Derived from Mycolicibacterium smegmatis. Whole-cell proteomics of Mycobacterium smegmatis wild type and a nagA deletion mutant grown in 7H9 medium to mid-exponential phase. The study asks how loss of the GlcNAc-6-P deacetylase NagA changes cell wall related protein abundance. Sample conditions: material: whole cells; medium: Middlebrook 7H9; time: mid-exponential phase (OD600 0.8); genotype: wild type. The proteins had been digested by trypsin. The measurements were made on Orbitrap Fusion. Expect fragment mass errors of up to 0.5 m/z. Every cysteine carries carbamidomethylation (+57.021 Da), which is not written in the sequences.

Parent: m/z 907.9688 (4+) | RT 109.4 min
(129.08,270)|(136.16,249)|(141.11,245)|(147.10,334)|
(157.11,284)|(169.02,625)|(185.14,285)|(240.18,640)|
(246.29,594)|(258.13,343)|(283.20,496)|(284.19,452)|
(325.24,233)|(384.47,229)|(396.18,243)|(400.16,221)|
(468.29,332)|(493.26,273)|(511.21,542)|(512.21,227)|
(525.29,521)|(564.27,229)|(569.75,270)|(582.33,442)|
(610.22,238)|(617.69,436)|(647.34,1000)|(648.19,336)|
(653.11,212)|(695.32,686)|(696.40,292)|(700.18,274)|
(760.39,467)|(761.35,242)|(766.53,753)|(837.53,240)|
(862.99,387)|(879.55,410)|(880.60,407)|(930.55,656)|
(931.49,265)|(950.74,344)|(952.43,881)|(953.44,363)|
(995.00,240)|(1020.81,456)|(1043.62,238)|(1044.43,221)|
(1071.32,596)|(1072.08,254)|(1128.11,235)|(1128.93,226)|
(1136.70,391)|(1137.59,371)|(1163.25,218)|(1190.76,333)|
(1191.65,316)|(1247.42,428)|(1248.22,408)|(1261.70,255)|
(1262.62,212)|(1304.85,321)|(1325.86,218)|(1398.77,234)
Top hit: LAPGQLDAIAADPAALTSLDYYHAFLGLLGNDDVK [0.98]
Modified residues: none; Monoisotopic mass: 3627.8461 Da; Species: Mycolicibacterium smegmatis; Order not fixed by the main ion series: L1-A2, P3-D7, P13-A14, A15-L16, S18-D20, G27-L28, G30-D33
Identified fragments: 647.34 [y6], 766.53 [b8], 695.32 [b7], 930.55 [y9], 1071.32 [y19²⁺], 246.29 [y2], 760.39 [y7], 1020.81 [y18²⁺], 1247.42 [y23²⁺], 879.55 [b9], 1136.70 [b12], 862.99 [y15²⁺], 648.19 [y6 iso1], 147.10 [y1], 1190.76 [y11], 1304.85 [y24²⁺], 1191.65 [y11 iso1], 696.40 [b7 iso1], 185.14 [b2], 157.11 [a2], 700.18 [y13²⁺], 129.08 [y1-H2O], 931.49 [y9 iso1], 1261.70 [y12], 136.16 [imm(Y)], 761.35 [y7 iso1], 1043.62 [y10], 1398.77 [y13], 1163.25 [y21²⁺], 1262.62 [y12 iso1], 653.11 [b14²⁺]